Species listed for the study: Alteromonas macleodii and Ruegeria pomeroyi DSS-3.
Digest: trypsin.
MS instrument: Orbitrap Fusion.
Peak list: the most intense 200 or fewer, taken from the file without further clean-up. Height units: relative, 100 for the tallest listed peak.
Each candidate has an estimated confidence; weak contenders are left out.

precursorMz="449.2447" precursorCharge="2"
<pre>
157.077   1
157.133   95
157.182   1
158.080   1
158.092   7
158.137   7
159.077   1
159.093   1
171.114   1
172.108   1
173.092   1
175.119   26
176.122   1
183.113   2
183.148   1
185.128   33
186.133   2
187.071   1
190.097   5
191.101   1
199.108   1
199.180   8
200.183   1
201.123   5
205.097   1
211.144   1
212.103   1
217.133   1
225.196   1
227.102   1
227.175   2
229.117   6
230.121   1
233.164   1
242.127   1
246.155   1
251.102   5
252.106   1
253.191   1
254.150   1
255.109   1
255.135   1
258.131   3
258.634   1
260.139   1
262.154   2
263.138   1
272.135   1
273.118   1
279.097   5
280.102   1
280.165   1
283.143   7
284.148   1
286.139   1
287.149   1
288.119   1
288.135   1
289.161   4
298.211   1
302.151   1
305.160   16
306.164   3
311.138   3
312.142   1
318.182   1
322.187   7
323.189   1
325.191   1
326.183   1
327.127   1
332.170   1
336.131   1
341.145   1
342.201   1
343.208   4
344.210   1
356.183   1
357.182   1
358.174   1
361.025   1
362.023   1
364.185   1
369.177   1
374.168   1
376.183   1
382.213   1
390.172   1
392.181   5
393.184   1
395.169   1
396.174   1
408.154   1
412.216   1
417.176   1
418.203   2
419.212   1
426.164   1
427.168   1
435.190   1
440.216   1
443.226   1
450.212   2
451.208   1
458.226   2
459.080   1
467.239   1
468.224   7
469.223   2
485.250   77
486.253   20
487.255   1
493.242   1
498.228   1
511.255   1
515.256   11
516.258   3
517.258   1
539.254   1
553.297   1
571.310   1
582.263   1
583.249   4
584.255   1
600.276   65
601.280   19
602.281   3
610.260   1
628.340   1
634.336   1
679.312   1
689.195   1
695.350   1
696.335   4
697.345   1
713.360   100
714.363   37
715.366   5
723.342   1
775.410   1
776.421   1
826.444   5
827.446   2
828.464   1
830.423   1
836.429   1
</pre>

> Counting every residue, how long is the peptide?
7 residues long.

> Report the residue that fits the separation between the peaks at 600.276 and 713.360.
It works out to 113.084, which fits leucine or isoleucine (L/I) (residue mass 113.084).

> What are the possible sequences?
  ALLDYFR | very strong

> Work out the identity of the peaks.
157.133 = a2 | 158.092 = y1-NH3 | 159.093 = y1-NH3 iso1 | 175.119 = y1 | 176.122 = y1 iso1 | 185.128 = b2 | 186.133 = b2 iso1 | 199.180 = internal LL-CO | 200.183 = internal LL-CO iso1 | 201.123 = internal LD-CO | 227.175 = internal LL | 229.117 = internal LD | 230.121 = internal LD iso1 | 251.102 = internal DY-CO | 252.106 = internal DY-CO iso1 | 279.097 = internal DY | 280.102 = internal DY iso1 | 283.143 = internal YF-CO | 284.148 = internal YF-CO iso1 | 298.211 = b3 | 305.160 = y2-NH3 | 306.164 = y2-NH3 iso1 | 311.138 = internal YF | 312.142 = internal YF iso1 | 322.187 = y2 | 323.189 = y2 iso1 | 342.201 = internal LLD | 357.182 = y5++ | 392.181 = internal LDY | 393.184 = internal LDY iso1 | 426.164 = internal DYF | 427.168 = internal DYF iso1 | 467.239 = y3-H2O | 468.224 = y3-NH3 | 469.223 = y3-NH3 iso1 | 485.250 = y3 | 486.253 = y3 iso1 | 487.255 = y3 iso2 | 582.263 = y4-H2O | 583.249 = y4-NH3 | 584.255 = y4-NH3 iso1 | 600.276 = y4 | 601.280 = y4 iso1 | 602.281 = y4 iso2 | 695.350 = y5-H2O | 696.335 = y5-NH3 | 713.360 = y5 | 714.363 = y5 iso1 | 715.366 = y5 iso2 | 826.444 = y6 | 827.446 = y6 iso1
Apparently also in the isolation window: TADLGIFLPENR, 3+, precursor 449.24. Ions: 173.092 = b2 | 288.119 = b3 | 289.161 = y2 | 418.203 = y3 | 458.226 = b5 | 515.256 = y4 | 571.310 = b6 | 628.340 = y5 | 775.410 = y6